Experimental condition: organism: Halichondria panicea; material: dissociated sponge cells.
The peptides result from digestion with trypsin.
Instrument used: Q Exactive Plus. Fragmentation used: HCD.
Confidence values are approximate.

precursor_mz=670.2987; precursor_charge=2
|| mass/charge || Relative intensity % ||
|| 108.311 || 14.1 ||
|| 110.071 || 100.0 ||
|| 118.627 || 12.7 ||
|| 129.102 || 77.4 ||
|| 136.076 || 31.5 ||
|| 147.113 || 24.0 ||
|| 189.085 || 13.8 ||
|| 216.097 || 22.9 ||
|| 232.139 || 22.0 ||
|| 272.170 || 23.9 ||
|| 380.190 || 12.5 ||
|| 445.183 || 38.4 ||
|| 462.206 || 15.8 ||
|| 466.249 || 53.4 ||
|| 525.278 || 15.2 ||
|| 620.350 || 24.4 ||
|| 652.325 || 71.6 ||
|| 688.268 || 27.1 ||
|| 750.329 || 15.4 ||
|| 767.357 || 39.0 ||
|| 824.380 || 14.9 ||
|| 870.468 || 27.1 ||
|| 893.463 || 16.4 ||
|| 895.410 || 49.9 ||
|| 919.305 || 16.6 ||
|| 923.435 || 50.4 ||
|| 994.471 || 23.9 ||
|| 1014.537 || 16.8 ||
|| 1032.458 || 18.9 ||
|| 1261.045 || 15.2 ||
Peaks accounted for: 232.139 y2 +GR; 466.249 y4 +PH; 652.325 y5 +W; 767.357 y6 +D; 895.410 y7 +Q; 1032.458 y8 +H; 445.183 b4; 688.268 b6 +QD; 750.329 y6-NH3; 110.071 immonium H; 136.076 immonium Y
Match: SGYHQDWPHGR (0.99)
Modifications: none
Elemental formula: C59H78N20O17
Share of listed intensity explained: 52%
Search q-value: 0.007
Observed mass: 1338.583 Da
Specificity: one end was not made by the enzyme